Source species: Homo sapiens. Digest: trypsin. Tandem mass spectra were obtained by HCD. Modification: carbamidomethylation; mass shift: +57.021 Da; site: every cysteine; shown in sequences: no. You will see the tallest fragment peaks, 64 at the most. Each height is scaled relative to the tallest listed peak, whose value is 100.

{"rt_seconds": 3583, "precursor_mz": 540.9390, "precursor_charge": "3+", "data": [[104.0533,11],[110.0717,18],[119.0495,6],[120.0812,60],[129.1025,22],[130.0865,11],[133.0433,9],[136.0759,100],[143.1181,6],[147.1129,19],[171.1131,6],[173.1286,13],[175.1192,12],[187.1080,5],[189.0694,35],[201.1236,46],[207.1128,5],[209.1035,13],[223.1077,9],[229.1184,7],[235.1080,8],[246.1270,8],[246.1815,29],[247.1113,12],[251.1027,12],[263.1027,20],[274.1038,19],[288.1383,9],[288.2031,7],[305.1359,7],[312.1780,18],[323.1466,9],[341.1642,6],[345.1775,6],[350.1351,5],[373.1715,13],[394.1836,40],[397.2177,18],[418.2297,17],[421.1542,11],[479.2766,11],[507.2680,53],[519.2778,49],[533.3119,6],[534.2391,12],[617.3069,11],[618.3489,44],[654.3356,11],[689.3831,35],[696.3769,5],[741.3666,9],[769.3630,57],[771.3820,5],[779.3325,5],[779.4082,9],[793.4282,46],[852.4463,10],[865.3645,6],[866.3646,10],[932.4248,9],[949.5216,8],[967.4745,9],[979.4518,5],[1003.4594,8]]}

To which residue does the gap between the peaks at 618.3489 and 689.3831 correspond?
The difference is 71.0342, which corresponds to alanine (A), residue mass 71.0371.

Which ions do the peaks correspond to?
m/z 147.11: y1 +K
m/z 246.18: y2 +V
m/z 418.23: y4 +GD
m/z 519.28: y5 +T
m/z 618.35: y6 +V
m/z 689.38: y7 +A
m/z 852.45: y8 +Y
m/z 967.47: y9 +D
m/z 209.10: b2 +HA
m/z 323.15: b3 +N
m/z 394.18: b4 +A
m/z 507.27: b5 +L
m/z 654.34: b6 +F
m/z 769.36: b7 +D
m/z 932.42: b8 +Y
m/z 1003.46: b9 +A
m/z 129.10: y1-H2O
m/z 130.09: y1-NH3
m/z 305.14: b3-H2O
m/z 479.28: a5
m/z 741.37: a7
m/z 143.12: internal AV-CO
m/z 171.11: internal AV
m/z 173.13: internal VT-CO
m/z 201.12: internal VT
m/z 207.11: internal YA-CO
m/z 235.11: internal YA
m/z 263.10: internal FD
m/z 274.10: internal TGD
m/z 350.14: internal DYA
m/z 373.17: internal VTGD
m/z 110.07: immonium H
m/z 120.08: immonium F
m/z 136.08: immonium Y

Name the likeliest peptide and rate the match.
HANALFDYAVTGDVK 99%

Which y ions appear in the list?
y1, y2, y4, y5, y6, y7, y8 and y9.

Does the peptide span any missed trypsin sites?
No, none.

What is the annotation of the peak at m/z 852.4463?
The ion y8 accounts for m/z 852.4463: the last 8 residues (YAVTGDVK), charge 1+.

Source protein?
Nuclear factor NF-kappa-B p105 subunit (NFKB1, P19838), residues 512 to 526.